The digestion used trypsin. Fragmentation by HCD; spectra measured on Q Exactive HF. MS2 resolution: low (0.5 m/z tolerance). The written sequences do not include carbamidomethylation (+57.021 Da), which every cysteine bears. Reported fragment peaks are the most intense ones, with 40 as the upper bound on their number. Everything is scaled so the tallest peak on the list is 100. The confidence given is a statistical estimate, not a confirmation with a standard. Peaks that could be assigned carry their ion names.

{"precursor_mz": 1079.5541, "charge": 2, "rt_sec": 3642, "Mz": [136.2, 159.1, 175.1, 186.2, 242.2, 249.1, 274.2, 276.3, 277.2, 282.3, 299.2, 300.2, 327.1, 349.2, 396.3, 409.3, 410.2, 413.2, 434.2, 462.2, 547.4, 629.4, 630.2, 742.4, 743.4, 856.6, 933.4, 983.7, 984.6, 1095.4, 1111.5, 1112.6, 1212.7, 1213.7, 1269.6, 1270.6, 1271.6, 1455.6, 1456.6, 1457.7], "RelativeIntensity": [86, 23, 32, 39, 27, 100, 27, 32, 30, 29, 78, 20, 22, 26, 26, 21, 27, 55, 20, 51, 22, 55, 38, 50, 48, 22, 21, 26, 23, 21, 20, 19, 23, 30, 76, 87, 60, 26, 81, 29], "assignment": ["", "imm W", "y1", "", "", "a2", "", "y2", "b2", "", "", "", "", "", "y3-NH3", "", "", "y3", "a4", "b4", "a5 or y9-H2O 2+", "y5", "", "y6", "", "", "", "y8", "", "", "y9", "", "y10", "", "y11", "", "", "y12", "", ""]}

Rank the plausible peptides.
#1 YIQGLQWGTQQILSEHTR | 99%

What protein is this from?
Nuclear receptor subfamily 0 group B member 1 (NR0B1, P51843), residues 399 to 416.

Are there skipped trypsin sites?
Missed cleavages: none.

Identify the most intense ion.
mz=249.1; ion=a2; description=the first 2 residues (YI), charge 1+, minus CO